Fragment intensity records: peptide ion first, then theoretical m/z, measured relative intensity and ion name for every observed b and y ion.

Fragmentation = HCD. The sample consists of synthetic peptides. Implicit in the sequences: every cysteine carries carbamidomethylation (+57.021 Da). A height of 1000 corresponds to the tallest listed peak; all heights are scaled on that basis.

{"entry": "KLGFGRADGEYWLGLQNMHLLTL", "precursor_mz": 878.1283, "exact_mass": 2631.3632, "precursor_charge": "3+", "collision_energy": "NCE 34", "ions": [[132.10,297,"y1"],[233.15,865,"y2"],[242.19,243,"b2"],[252.15,27,"b5(2+)"],[299.21,81,"b3"],[423.24,162,"b8(2+)"],[446.28,27,"b4"],[451.75,27,"b9(2+)"],[516.27,486,"b10(2+)"],[596.38,378,"y5"],[597.80,919,"b11(2+)"],[659.40,54,"b6"],[690.84,1000,"b12(2+)"],[727.42,81,"y6"],[747.38,757,"b13(2+)"],[775.89,486,"b14(2+)"],[832.43,270,"b15(2+)"],[841.46,135,"y7"],[845.46,297,"b8"],[896.46,216,"b16(2+)"],[902.48,54,"b9"],[969.52,108,"y8"],[1019.00,216,"b18(2+)"],[1031.53,432,"b10"],[1065.54,54,"y18(2+)"],[1082.60,81,"y9"],[1087.53,135,"b19(2+)"],[1139.62,378,"y10"],[1144.08,54,"b20(2+)"],[1167.59,108,"y20(2+)"],[1194.59,513,"b11"],[1196.10,81,"y21(2+)"],[1200.62,54,"b21(2+)"],[1252.64,216,"y22(2+)"],[1380.67,135,"b12"]]}

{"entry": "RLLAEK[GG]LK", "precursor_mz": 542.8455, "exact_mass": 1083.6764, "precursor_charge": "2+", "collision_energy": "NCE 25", "ions": [[147.11,590,"y1"],[260.20,290,"y2"],[383.28,150,"b3"],[413.25,160,"b6(2+)"],[454.31,170,"b4"],[469.79,300,"b7(2+)"],[502.33,370,"y3"],[583.36,640,"b5"],[631.38,70,"y4"],[702.41,100,"y5"],[815.50,60,"y6"],[825.49,440,"b6"],[928.58,140,"y7"],[938.58,1000,"b7"]]}

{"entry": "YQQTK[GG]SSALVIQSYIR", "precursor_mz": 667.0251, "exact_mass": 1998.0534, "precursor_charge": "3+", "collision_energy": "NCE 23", "ions": [[175.12,50,"y1"],[288.20,40,"y2"],[292.13,120,"b2"],[333.68,20,"y5(2+)"],[390.22,110,"y6(2+)"],[420.19,40,"b3"],[439.76,20,"y7(2+)"],[451.27,50,"y3"],[504.74,70,"b8(2+)"],[521.24,30,"b4"],[538.30,190,"y4"],[561.28,190,"b9(2+)"],[610.82,200,"b10(2+)"],[666.36,820,"y5"],[667.36,1000,"b11(2+)"],[763.37,20,"b5"],[779.44,510,"y6"],[790.44,70,"y13(2+)"],[854.47,100,"y14(2+)"],[878.51,300,"y7"],[991.59,60,"y8"],[1008.47,60,"b8"],[1121.56,90,"b9"],[1220.63,90,"b10"]]}

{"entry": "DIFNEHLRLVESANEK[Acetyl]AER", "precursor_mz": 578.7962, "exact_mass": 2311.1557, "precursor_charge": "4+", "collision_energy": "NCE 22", "ions": [[175.12,150,"y1"],[188.10,10,"y3(2+)"],[229.12,150,"b2"],[273.16,100,"y4(2+)"],[304.16,250,"y2"],[337.68,170,"y5(2+)"],[375.20,1000,"y3"],[394.70,240,"y6(2+)"],[485.25,10,"b12(3+)"],[508.93,10,"b13(3+)"],[513.26,30,"b8(2+)"],[545.30,480,"y4"],[546.95,20,"b14(3+)"],[569.80,100,"b9(2+)"],[589.96,70,"b15(3+)"],[619.34,80,"b10(2+)"],[646.33,40,"y16(3+)"],[646.66,170,"b16(3+)"],[674.35,250,"y5"],[683.86,150,"b11(2+)"],[695.36,370,"y17(3+)"],[727.38,350,"b12(2+)"],[762.89,350,"b13(2+)"],[788.39,100,"y6"],[819.92,600,"b14(2+)"],[884.44,770,"b15(2+)"],[969.49,40,"b16(2+)"],[1005.01,10,"b17(2+)"]]}